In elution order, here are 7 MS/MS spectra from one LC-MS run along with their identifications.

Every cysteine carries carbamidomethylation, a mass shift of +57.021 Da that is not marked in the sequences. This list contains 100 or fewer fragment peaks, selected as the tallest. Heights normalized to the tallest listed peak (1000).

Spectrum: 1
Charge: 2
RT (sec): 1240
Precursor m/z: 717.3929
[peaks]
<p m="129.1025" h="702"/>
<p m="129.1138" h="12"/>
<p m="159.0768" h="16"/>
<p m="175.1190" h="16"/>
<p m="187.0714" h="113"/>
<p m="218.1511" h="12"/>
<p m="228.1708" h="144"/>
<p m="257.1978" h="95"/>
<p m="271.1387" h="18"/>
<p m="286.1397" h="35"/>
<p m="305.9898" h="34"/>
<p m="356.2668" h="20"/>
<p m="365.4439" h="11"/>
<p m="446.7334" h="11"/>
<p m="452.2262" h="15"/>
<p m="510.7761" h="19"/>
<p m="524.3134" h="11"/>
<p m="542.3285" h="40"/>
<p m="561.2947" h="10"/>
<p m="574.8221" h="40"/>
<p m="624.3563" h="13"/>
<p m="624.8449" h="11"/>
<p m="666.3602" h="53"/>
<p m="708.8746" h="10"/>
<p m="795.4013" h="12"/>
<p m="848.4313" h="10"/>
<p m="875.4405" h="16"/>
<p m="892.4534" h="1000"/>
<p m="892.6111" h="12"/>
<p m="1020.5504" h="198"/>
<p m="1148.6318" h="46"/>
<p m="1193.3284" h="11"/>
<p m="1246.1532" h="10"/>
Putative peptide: GEVKKPETINYR (99%)
Intensity explained: 69% | From protein: DNA-directed RNA polymerase subunit beta' (rpoC, Q18CF3) | Residues: 26-37
Ion assignments:
892.45: y_7
1020.55: y_8
228.17: internal VK
187.07: b_2
257.20: internal KK
666.36: y_5
1148.63: y_9
542.33: b_5
574.82: y_9++
286.14: b_3
356.27: internal VKK
510.78: y_8++
175.12: y_1
159.08: a_2
452.23: y_3
624.36: y_10++
795.40: y_6
129.11: R immonium
524.31: b_5-H2O
446.73: y_7++
708.87: parent-NH3++

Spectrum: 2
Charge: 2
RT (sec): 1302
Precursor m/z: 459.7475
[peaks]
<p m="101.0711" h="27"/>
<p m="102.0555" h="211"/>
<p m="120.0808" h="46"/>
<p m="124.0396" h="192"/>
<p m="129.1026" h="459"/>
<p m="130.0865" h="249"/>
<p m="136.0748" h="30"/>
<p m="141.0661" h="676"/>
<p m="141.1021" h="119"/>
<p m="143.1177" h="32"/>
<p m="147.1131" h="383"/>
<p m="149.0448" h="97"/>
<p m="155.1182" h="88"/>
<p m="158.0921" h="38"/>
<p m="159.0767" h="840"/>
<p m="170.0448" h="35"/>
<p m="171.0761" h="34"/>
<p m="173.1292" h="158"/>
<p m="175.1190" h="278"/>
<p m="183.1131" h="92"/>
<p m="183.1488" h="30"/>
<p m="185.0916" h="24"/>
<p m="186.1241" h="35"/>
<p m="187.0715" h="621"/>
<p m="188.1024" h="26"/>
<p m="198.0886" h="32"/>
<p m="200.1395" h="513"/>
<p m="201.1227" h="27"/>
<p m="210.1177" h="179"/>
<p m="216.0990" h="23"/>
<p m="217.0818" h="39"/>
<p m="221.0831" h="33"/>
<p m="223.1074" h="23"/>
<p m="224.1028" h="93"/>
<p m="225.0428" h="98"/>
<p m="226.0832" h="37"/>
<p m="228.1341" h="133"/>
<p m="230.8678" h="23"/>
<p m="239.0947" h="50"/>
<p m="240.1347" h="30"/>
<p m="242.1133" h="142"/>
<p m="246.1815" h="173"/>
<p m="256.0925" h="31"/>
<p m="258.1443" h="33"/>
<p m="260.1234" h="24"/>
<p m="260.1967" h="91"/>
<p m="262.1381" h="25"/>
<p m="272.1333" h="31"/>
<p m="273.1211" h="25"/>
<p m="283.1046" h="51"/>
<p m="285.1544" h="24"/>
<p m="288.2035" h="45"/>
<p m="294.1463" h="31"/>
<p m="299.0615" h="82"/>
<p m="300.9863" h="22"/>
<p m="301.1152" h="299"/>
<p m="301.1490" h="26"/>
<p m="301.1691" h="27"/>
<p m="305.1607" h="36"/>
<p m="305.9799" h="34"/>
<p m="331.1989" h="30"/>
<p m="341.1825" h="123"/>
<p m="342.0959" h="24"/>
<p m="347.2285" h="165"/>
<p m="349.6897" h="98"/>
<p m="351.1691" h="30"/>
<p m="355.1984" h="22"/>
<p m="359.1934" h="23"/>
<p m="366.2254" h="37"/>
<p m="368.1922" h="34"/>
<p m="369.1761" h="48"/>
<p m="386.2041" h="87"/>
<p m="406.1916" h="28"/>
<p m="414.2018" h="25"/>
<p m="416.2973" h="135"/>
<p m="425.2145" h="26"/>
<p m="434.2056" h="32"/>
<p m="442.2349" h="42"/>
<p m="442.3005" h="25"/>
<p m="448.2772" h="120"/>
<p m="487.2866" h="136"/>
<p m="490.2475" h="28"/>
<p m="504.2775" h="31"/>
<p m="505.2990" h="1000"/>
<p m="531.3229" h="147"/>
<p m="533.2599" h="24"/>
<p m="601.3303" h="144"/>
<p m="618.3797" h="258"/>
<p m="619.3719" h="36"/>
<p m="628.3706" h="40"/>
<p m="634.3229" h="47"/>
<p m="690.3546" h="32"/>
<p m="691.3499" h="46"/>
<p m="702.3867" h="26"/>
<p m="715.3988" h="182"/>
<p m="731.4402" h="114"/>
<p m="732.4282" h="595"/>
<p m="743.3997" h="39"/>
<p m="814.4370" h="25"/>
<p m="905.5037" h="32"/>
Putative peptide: GENIGTTVK (99%)
Intensity explained: 61% | From protein: Uridylate kinase (pyrH, Q185S7) | Residues: 226-234
Ion assignments:
505.30: y_5
159.08: a_2
187.07: b_2
732.43: y_7
200.14: internal NI-CO
129.10: y_1-H2O
147.11: y_1
301.12: b_3
618.38: y_6
130.09: y_1-NH3
102.06: E immonium
715.40: y_7-NH3
246.18: y_2
347.23: y_3
173.13: internal TV-CO
242.11: internal GTT-H2O
487.29: y_5-H2O
228.13: internal NI
448.28: y_4
183.11: internal TV-H2O
386.20: a_4
283.10: b_3-H2O
201.12: internal TV
273.12: a_3
414.20: b_4
285.15: internal NIG
260.12: internal GTT
359.19: internal GTTV

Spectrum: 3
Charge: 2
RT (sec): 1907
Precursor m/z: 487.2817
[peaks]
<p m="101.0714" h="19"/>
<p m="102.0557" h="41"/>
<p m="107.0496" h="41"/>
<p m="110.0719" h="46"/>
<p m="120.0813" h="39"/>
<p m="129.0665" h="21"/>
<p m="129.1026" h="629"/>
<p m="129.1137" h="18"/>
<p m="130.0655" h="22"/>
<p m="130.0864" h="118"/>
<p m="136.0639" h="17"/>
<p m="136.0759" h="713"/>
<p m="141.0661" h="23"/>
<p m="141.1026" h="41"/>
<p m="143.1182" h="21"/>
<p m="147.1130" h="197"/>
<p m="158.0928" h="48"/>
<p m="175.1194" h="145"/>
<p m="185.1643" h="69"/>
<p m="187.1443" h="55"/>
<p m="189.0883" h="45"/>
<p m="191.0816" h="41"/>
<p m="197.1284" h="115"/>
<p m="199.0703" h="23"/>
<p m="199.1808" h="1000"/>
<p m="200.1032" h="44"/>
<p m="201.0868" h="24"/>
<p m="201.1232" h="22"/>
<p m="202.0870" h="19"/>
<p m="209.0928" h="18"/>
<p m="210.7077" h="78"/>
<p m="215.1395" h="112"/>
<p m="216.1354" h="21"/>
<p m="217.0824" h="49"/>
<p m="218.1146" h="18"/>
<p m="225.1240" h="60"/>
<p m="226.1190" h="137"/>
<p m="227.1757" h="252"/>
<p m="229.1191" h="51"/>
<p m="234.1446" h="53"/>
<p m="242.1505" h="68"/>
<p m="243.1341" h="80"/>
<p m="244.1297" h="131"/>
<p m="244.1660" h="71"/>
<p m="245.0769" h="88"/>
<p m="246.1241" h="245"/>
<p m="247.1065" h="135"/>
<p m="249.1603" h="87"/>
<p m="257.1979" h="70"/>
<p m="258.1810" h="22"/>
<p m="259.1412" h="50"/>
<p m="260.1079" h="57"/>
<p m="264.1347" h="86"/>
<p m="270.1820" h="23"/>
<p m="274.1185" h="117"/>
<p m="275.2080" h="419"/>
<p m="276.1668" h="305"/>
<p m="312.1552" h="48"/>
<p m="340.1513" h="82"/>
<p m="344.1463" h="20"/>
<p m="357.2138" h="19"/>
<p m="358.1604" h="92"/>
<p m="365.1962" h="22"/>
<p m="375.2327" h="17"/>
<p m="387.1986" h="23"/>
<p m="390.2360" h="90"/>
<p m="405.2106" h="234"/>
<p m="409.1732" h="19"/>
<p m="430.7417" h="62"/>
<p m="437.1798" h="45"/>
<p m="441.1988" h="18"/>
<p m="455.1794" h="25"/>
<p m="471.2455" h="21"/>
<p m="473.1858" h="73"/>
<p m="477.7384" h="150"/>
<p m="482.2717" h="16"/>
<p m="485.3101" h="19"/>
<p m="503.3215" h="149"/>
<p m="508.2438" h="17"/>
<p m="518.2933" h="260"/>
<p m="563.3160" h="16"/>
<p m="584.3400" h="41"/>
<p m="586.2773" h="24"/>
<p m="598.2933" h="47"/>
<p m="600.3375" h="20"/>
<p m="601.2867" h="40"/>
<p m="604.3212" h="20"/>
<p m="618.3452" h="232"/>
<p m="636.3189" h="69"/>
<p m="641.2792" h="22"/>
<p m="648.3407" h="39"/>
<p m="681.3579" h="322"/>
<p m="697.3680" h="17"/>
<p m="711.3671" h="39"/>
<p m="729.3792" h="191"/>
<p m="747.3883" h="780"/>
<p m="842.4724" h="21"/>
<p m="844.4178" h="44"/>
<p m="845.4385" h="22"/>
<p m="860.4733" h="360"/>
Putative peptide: LLEDLDKK (99%)
Intensity explained: 54% | From protein: tRNA/rRNA methyltransferase, SpoU (CD630_06980, Q189P1) | Residues: 28-35
Ion assignments:
199.18: a_2
747.39: y_6
129.10: y_1-H2O
275.21: y_2
860.47: y_7
227.18: b_2
618.35: y_5
147.11: y_1
729.38: y_6-H2O
503.32: y_4
244.13: internal DK
130.09: y_1-NH3
215.14: internal LE-CO
358.16: internal LED
390.24: y_3
245.08: internal ED
340.15: internal LED-H2O
243.13: internal LE
473.19: internal EDLD
257.20: y_2-H2O
430.74: y_7++
225.12: internal LE-H2O
229.12: internal DL
217.08: internal ED-CO
102.06: E immonium
258.18: y_2-NH3
201.12: internal DL-CO
365.20: y_6-H2O++
471.25: b_4
216.14: internal DK-CO
344.15: internal DLD
600.34: y_5-H2O
357.21: internal LDK
485.31: y_4-H2O

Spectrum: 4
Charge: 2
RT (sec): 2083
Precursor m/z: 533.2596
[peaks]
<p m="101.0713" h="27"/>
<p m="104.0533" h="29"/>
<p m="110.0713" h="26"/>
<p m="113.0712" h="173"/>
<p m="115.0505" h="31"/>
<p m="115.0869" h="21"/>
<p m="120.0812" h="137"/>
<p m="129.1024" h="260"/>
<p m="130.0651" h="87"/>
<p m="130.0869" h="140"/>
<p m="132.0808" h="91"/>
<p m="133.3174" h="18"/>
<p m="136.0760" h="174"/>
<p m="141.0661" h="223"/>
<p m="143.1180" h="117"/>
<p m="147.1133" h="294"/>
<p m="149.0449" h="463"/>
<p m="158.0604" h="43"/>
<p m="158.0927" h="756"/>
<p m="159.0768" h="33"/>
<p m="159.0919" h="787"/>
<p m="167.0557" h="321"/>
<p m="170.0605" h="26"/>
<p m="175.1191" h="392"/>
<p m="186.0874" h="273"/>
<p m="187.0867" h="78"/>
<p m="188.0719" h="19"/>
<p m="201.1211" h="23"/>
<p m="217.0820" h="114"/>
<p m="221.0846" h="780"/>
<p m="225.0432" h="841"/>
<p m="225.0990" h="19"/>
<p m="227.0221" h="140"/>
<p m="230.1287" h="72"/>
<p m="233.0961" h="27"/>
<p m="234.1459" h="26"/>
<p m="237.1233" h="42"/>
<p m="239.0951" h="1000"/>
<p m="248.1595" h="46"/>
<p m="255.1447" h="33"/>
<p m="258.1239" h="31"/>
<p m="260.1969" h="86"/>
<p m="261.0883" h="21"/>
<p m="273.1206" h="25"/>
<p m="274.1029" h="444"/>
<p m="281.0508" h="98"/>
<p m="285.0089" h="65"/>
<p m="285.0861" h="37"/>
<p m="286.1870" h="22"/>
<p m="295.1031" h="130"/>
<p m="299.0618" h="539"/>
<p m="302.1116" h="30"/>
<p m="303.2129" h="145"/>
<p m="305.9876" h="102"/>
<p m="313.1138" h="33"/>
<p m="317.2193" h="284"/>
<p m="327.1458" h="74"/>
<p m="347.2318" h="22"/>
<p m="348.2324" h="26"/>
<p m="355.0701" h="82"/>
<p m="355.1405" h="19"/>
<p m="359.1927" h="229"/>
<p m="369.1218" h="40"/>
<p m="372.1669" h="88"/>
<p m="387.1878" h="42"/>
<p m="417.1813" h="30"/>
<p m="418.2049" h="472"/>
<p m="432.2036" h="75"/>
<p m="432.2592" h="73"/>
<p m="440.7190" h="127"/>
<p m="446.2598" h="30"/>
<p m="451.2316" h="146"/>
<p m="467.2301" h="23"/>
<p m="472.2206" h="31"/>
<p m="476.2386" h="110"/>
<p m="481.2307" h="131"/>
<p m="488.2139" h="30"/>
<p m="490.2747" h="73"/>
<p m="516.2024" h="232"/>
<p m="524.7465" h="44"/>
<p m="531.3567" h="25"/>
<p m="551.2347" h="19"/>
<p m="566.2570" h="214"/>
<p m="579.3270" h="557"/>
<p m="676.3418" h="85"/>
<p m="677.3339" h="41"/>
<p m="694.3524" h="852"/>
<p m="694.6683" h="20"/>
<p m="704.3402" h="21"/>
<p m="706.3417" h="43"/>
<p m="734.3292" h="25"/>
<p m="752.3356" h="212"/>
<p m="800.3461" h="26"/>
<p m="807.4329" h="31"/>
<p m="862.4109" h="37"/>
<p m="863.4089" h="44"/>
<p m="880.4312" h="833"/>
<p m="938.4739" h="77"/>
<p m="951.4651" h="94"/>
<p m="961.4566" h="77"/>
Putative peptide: NAWDFERK (99%)
Intensity explained: 37% | From protein: M18 family aminopeptidase (CD630_10720, Q18AS5) | Residues: 9-16
Ion assignments:
694.35: y_5
880.43: y_6
159.09: W immonium
158.09: a_2
579.33: y_4
147.11: y_1
186.09: b_2
129.10: y_1-H2O
303.21: y_2
130.09: y_1-NH3
120.08: F immonium
440.72: y_6++
476.24: y_7++
951.47: y_7
372.17: b_3
676.34: y_5-H2O
432.20: y_6-NH3++
432.26: y_3
863.41: y_6-NH3
524.75: parent-NH3++
467.23: y_7-H2O++
286.19: y_2-NH3
355.14: b_3-NH3

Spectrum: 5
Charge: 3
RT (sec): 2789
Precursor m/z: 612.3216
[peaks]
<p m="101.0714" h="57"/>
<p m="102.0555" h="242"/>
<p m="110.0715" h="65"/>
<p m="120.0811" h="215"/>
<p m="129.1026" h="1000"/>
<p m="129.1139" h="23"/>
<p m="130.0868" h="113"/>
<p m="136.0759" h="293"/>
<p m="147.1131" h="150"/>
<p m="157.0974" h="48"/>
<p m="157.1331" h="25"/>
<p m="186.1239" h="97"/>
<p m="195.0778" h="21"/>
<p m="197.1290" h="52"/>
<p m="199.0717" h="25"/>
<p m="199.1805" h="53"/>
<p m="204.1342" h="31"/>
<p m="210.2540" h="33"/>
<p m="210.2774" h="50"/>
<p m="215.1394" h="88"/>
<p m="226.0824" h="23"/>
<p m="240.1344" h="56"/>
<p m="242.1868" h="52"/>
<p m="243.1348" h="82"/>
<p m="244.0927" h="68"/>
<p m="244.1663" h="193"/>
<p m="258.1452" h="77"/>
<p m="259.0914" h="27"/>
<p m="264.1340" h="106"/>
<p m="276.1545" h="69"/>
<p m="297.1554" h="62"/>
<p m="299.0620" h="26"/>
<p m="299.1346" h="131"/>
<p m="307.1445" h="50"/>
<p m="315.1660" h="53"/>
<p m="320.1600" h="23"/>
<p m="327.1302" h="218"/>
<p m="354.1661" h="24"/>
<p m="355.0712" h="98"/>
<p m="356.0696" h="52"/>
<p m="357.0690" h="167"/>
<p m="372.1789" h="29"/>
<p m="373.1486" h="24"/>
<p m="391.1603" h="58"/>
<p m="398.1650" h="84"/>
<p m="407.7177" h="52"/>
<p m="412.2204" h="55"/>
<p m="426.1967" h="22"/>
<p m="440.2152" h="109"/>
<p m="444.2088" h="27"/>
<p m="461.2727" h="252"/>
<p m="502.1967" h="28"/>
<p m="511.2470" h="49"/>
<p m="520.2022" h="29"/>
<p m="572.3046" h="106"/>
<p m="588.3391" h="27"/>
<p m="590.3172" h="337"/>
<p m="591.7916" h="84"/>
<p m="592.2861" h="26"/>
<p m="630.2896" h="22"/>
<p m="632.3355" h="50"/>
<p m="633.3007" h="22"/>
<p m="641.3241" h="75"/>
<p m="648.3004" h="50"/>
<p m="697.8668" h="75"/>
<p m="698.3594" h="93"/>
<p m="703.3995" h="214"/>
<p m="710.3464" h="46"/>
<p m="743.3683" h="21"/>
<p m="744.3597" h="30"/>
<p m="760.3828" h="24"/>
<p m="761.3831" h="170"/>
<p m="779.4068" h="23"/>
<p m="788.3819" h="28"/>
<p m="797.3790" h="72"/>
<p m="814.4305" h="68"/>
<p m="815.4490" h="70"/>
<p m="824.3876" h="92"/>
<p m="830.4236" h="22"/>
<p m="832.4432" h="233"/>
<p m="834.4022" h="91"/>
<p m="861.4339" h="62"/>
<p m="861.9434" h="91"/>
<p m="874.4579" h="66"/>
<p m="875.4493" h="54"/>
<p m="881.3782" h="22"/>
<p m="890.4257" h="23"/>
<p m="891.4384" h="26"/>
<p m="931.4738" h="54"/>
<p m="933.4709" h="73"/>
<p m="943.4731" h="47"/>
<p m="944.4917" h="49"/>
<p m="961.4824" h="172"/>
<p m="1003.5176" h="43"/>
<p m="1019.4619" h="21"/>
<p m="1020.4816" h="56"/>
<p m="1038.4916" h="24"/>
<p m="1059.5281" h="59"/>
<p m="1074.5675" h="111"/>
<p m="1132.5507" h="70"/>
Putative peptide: IKENFELEEIEGKEK (99%)
Intensity explained: 54% | From protein: SpoOJ/ParA/ParB/repB family protein (CD630_09960, Q18AJ7) | Residues: 275-289
Ion assignments:
129.10: y_1-H2O
590.32: y_5
461.27: y_4
102.06: E immonium
832.44: y_7
120.08: F immonium
703.40: y_6
961.48: y_8
761.38: b_6
147.11: y_1
130.09: y_1-NH3
1074.57: y_9
572.30: y_5-H2O
861.94: y_14++ isotope
258.15: y_2-H2O
797.38: y_13++
1132.55: b_9
276.15: y_2
814.43: y_7-H2O
874.46: b_7
297.16: internal EGK-H2O
861.43: y_14++
391.16: internal ENF
315.17: internal EGK
242.19: b_2
407.72: y_7-H2O++
632.34: b_5
943.47: y_8-H2O
1003.52: b_8
744.36: b_6-NH3
520.20: internal ENFE
372.18: internal ELE
788.38: y_13-H2O++
444.21: internal EGKE
354.17: internal ELE-H2O
373.15: internal ENF-H2O
743.37: b_6-H2O

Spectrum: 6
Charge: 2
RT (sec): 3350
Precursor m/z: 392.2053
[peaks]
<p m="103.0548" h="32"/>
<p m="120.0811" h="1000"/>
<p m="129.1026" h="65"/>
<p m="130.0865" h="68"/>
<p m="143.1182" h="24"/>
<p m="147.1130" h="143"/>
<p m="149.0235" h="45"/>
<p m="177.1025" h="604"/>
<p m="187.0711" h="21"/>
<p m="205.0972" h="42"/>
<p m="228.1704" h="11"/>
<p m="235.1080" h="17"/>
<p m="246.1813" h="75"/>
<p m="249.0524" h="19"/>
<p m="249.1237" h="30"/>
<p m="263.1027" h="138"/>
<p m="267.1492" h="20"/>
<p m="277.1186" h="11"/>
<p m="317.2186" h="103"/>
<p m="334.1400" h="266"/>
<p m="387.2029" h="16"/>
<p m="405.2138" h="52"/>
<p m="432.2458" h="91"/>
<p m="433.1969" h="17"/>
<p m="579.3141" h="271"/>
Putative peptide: GFFDAVK (99%)
Intensity explained: 92% | From protein: Aminotransferase (aspB, Q18BK6) | Residues: 47-53
Ion assignments:
120.08: F immonium
177.10: a_2
579.31: y_5
334.14: internal FDA
147.11: y_1
263.10: internal FD
317.22: y_3
432.25: y_4
246.18: y_2
130.09: y_1-NH3
129.10: y_1-H2O
205.10: b_2
187.07: internal DA
235.11: internal FD-CO
228.17: y_2-H2O

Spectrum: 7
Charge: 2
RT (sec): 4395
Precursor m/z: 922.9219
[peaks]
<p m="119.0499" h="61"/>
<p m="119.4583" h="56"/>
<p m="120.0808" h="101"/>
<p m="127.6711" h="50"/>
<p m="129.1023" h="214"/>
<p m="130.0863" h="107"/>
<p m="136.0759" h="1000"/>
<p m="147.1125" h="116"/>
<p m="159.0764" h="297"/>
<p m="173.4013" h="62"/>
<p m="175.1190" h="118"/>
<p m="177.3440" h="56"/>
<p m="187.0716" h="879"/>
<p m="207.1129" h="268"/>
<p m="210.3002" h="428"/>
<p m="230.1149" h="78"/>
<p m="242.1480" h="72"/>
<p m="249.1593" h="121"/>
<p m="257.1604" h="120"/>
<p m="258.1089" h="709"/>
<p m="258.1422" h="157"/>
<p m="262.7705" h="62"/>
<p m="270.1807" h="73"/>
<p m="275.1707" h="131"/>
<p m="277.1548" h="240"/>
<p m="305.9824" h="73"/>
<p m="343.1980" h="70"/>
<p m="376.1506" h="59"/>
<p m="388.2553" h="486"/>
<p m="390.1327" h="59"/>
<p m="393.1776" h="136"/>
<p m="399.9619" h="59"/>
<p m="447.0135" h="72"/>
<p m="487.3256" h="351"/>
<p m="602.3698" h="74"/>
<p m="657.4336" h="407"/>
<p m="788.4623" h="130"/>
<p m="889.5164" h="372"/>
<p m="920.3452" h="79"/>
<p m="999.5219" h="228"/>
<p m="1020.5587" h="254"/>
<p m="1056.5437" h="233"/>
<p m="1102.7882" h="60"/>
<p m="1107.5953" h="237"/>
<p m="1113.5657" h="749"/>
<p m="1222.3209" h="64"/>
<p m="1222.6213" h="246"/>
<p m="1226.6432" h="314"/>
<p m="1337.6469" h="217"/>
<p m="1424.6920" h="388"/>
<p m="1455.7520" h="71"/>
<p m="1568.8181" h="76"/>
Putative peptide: GEAYSDDSMTMGLVLQK (99%)
Intensity explained: 63% | From protein: Methyltransferase domain protein (CD630_17590, Q186W9) | Residues: 260-276
Ion assignments:
136.08: Y immonium
187.07: b_2
258.11: b_3
388.26: y_3
657.43: y_6
1424.69: y_13
889.52: y_8
487.33: y_4
159.08: a_2
1020.56: y_9
1222.62: y_11
1107.60: y_10
1337.65: y_12
129.10: y_1-H2O
258.14: y_2-NH3
275.17: y_2
788.46: y_7
257.16: y_2-H2O
147.11: y_1
130.09: y_1-NH3
230.11: a_3
270.18: internal GLV
242.15: internal LQ

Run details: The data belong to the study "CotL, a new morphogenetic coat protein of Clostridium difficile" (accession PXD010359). Derived from Clostridioides difficile 630. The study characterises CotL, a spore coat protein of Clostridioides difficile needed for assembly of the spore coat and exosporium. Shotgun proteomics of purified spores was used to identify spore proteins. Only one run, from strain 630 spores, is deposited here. The sample: strain: 630; material: spores; extract: total spore proteins, urea 8 M. Enzyme: trypsin. Acquisition details: instrument Q Exactive HF, fragmentation HCD.